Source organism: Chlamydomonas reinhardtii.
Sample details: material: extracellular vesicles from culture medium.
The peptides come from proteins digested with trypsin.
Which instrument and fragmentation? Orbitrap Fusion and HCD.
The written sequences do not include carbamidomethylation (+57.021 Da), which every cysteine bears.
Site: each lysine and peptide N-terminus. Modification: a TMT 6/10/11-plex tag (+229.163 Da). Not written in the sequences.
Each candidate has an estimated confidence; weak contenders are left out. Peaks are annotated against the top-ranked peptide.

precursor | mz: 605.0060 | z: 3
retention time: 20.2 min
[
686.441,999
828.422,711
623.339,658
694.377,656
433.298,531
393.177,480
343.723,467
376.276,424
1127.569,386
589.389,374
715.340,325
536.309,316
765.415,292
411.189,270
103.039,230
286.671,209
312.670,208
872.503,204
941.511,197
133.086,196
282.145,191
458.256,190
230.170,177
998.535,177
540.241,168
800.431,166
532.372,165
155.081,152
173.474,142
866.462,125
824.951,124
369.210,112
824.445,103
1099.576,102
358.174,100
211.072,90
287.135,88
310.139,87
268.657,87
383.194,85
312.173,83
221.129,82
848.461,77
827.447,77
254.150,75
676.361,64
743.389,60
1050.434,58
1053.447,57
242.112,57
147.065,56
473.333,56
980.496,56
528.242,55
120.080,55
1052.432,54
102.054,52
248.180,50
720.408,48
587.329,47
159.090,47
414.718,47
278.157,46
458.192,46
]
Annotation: 376.28 -> y1 +K; 433.30 -> y2 +G; 532.37 -> y3 +V; 589.39 -> y4 +G; 686.44 -> y5 +P; 343.72 -> y5^2; 872.50 -> y7 +GE; 458.26 -> b2 +NN; 715.34 -> b4 +PC; 828.42 -> b5 +L; 941.51 -> b6 +I; 998.54 -> b7 +G; 1127.57 -> b8 +E; 800.43 -> a5; 1099.58 -> a8; 155.08 -> internal PG; 254.15 -> internal PGV; 383.19 -> internal EPGV; 102.05 -> immonium E; 230.17 -> intact tag
Match: NNPCLIGEPGVGK (prob. 99%)
Modifications: only the fixed ones; Formula: C73[13C]8H135N19[15N]2O23S; Precursor error: -0.4 ppm; Intensity explained: 49%; Organism: Chlamydomonas reinhardtii; Precursor neutral mass: 1811.996 Da; Residues the ladder does not order: N1-N2, P3-C4